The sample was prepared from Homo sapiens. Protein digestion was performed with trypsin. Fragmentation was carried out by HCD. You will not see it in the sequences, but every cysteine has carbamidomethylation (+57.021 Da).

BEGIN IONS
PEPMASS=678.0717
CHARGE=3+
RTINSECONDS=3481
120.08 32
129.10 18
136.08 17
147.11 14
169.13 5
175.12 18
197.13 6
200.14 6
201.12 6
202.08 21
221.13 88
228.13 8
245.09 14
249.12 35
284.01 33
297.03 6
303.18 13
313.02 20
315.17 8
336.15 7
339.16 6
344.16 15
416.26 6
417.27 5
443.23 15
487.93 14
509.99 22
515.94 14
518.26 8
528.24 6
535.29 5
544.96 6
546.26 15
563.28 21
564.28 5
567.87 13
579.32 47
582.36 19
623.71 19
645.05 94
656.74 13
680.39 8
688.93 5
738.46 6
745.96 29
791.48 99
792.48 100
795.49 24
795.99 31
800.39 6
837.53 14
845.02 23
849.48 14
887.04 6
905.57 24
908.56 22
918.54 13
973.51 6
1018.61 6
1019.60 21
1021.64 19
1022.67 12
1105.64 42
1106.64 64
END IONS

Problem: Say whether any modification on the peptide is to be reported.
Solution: The answer is yes: oxidation on M3.

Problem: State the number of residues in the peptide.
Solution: 18 residues.

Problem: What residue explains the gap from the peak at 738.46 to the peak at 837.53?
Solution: Peak-to-peak difference 99.07; matches valine (V), residue mass 99.07.

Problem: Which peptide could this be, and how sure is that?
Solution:
- VPM(ox)VVLQDILAVRPPQIK	99%

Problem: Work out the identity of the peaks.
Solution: 129.10: y1-18; 147.11: y1; 169.13: a2; 197.13: b2; 344.16: b3; 443.23: b4; 567.87: y10^2+; 582.36: y5; 645.05: y17^3+; 656.74: precursor-64^3+; 738.46: y6; 745.96: y13^2+; 795.49: y14^2+; 837.53: y7; 845.02: y15^2+; 908.56: y8; 918.54: y16^2+; 1021.64: y9; 1106.64: b10-18